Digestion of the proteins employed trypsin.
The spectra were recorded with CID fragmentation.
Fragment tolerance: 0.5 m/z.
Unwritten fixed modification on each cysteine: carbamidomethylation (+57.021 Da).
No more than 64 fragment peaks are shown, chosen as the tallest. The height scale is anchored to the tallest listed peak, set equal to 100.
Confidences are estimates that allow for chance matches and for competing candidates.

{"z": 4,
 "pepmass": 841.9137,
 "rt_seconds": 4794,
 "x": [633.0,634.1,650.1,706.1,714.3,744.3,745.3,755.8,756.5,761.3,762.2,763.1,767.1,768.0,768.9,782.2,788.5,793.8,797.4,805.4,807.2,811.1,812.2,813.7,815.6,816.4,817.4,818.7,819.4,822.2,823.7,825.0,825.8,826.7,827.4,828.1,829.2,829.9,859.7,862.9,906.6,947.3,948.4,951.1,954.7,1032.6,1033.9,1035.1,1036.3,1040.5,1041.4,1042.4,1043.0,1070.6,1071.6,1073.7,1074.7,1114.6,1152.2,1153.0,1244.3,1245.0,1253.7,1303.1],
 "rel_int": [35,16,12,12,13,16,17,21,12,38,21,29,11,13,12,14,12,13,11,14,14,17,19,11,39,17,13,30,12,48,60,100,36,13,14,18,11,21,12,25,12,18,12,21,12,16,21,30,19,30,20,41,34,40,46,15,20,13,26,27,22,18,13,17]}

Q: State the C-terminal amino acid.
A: Lysine [K].

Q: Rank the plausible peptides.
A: FVLSAGHGCMLQYALLHLAGYDSVQEEDLK, 0.99

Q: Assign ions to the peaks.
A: 633.0 y5, 761.3 y6, 951.1 y17^2+, 1032.6 y18^2+, 1153.0 y20^2+, 1040.5 y28^3+, 825.0 b15^2+, 1070.6 b20^2+, 1152.2 b21^2+, 744.3 y6-17, 1042.4 b19^2+ or b10-18, 634.1 y5 iso1, 762.2 y6 iso1

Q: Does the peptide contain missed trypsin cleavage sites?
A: Missed sites: 0.

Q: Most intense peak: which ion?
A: The ion b15^2+ gives the peak at m/z 825.0; it corresponds to the first 15 residues (FVLSAGHGCMLQYAL), charge 2+.